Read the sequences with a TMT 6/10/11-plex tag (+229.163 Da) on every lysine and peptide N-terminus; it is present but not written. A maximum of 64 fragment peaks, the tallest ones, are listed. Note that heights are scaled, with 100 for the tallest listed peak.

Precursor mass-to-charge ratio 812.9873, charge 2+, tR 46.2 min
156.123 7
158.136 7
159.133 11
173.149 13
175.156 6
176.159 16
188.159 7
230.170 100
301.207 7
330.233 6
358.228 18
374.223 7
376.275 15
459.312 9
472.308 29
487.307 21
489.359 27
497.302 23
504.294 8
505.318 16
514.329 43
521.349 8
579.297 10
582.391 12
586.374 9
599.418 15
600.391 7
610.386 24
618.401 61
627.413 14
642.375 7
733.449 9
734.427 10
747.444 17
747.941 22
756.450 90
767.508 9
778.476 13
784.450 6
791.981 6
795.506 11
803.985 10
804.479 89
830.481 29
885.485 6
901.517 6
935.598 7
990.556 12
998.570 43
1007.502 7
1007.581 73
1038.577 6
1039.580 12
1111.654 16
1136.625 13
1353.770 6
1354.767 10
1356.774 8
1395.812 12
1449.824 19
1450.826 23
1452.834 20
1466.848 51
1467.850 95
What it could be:
#1 QRLPAPDEKI (near certain, 99%)
Calculated monoisotopic mass: 1623.9714 Da | Precursor error: -7.0 ppm | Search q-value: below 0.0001 | Observed mass: 1623.960 Da | Order taken from the database: P6-D7
Fragment assignments:
ion	m/z
tag ion	230.17
a1	330.23
b1	358.23
int EK-CO	459.31
int EK	487.31
y2	489.36
b2-NH3	497.30
b7²⁺	504.29
b2	514.33
a3	599.42
y3-H2O	600.39
b3-NH3	610.39
y3	618.40
b3	627.41
b9²⁺	747.44
b9²⁺ iso1	747.94
a5	767.51
b5-NH3	778.48
b5	795.51
parent-H2O²⁺	803.99
parent-NH3²⁺	804.48
y5	830.48
y6	901.52
b7-NH3	990.56
y7	998.57
b7	1007.58
y8	1111.65
b8	1136.63

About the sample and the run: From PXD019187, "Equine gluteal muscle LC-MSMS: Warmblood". Derived from Equus caballus. Conditions of this sample: strain: Warmblood; material: gluteus medius muscle; mixed groups: myofibrillar myopathy and control horses in one TMT10 set; extract: RIPA buffer protein extract, tryptic peptides. Proteolysis: trypsin. MS instrument: Q Exactive HF.